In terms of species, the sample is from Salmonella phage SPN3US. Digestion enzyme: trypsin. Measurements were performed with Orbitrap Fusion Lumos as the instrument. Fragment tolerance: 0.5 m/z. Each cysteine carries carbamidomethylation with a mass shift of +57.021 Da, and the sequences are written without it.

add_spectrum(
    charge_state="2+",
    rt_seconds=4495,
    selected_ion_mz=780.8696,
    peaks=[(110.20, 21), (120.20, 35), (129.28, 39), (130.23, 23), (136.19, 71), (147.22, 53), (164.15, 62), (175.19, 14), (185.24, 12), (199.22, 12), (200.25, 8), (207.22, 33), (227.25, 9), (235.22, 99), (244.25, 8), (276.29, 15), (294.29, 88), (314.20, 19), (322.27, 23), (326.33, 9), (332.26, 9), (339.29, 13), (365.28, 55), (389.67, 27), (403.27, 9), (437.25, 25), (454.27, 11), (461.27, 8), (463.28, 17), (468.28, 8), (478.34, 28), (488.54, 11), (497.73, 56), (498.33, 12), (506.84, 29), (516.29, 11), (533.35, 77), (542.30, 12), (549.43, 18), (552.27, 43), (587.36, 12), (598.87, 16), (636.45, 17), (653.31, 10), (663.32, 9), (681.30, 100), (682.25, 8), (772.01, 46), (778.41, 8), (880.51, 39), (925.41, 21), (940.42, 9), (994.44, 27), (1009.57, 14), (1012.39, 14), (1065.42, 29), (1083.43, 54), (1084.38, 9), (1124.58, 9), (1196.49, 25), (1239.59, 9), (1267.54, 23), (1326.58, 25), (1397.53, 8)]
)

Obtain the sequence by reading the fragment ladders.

Taking the precursor at m/z 780.8696 with its charge of 2+, we get a neutral mass of 1559.725 Da.

y ladder as read from the C-terminus, with water plus a proton (19.018) as the base:
y1 147.22: +128.20 = K/Q
y2 294.29: +147.07 = F
y3 365.28: +70.99 = A
y4 478.34: +113.06 = L/I
y5 549.43: +71.09 = A
y6 636.45: +87.02 = S
y8 880.51: +244.06 = possibly D + E, or F + P, or L/I + M, or M(+15.99) + P
y9 1009.57: +129.06 = E
y10 1124.58: +115.01 = D
y11 1239.59: +115.01 = D
y12 1326.58: +86.99 = S
From the final y ion to the whole peptide (MH+): 234.15 = possibly A + Y, or F + S, or H + P, or M(+15.99) + S

b-ion ladder, read starting at the N-terminus, from a single proton (1.007):
b1 164.15: +163.14 = a mass that would fit Y
b2 235.22: +71.07 = A
b3 322.27: +87.05 = S
b4 437.25: +114.98 = D
b5 552.27: +115.02 = D
b6 681.30: +129.03 = E
b7 778.41: +97.11 = P
b8 925.41: +147.00 = F
b9 1012.39: +86.98 = S
b10 1083.43: +71.04 = A
b11 1196.49: +113.06 = L/I
b12 1267.54: +71.05 = A
Delta (MH+ - H2O - last b): 275.18 = possibly C(+57.02) + D, or F + K/Q, or K/Q + M(+15.99)

Combined: <gap 163.14>ASDDEPFSALAF(K/Q). These steps give only the mass of each gap. Leu and Ile weigh the same, so both are written L.

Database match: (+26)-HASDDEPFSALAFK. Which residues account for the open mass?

163.14: (+26)-H, 163.075 by calculation
Total: 1559.726 Da calculated, 1559.725 Da from the precursor.

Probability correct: 85%
Identified fragments: 110.20 is imm(H), 120.20 is imm(F), 136.19 is a1+, 147.22 is y1+, 164.15 is b1+, 207.22 is a2+, 235.22 is b2+, 276.29 is y2-H2O+, 294.29 is y2+, 322.27 is b3+, 365.28 is y3+, 389.67 is b7++, 437.25 is b4+, 461.27 is y4-NH3+, 463.28 is b8++, 478.34 is y4+, 506.84 is b9++, 542.30 is b10++, 549.43 is y5+, 552.27 is b5+, 598.87 is b11++, 636.45 is y6+, 653.31 is a6+, 663.32 is b6-H2O+, 681.30 is b6+, 682.25 is b6+ 13C, 772.01 is parent-H2O++, 778.41 is b7+, 880.51 is y8+, 925.41 is b8+, 994.44 is b9-H2O+, 1009.57 is y9+, 1012.39 is b9+, 1065.42 is b10-H2O+, 1083.43 is b10+, 1084.38 is b10+ 13C, 1124.58 is y10+, 1196.49 is b11+, 1239.59 is y11+, 1267.54 is b12+, 1326.58 is y12+